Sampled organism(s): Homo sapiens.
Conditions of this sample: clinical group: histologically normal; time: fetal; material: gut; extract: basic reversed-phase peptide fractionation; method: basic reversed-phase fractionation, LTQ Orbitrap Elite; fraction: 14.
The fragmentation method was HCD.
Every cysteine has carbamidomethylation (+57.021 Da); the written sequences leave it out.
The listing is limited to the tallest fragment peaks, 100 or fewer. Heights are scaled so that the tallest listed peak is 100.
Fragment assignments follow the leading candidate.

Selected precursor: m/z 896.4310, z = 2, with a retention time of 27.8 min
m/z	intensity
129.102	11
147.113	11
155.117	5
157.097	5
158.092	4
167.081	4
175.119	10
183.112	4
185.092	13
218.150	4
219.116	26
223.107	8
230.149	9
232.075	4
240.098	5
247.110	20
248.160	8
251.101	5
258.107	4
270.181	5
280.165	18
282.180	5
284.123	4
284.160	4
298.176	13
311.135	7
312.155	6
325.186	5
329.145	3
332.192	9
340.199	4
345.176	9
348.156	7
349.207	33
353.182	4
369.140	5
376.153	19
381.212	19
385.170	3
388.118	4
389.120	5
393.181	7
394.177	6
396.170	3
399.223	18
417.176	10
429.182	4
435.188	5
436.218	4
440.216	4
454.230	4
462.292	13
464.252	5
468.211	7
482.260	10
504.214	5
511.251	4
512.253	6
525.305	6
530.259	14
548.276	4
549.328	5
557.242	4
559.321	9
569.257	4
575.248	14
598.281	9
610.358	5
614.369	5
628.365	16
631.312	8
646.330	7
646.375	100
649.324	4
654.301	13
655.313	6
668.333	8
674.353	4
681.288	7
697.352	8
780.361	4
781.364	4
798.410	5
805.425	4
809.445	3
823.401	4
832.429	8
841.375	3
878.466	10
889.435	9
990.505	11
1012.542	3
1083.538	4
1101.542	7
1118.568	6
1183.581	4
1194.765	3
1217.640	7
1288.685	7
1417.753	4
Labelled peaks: 129.10 is y(1)-H2O, 147.11 is y(1), 183.11 is b(2)-CH4SO, 218.15 is y(2), 219.12 is a(2), 247.11 is b(2), 312.16 is b(3)-CH4SO, 332.19 is y(3), 348.16 is a(3), 376.15 is b(3), 436.22 is y(9)-H2O++, 440.22 is b(4)-CH4SO, 504.21 is b(4), 511.25 is b(5)-CH4SO, 557.24 is b(5)-H2O, 559.32 is y(5), 575.25 is b(5), 889.44 is y(9)
First choice: M[Oxidation]VEQAVQTGSADNLNAK [firm]
Elemental formula: C72H122N22O29S | Share of listed intensity explained: 20% | Bonds covered: 9 of 16 | From protein: Protein LSM14 homolog B (LSM14B, Q9BX40) | Protein positions: 156-172 | Protein's organism: Homo sapiens | Precursor neutral mass: 1790.847 Da | Order not fixed by the main ion series: M1-V2, V6-T8, G9-D12, N13-L14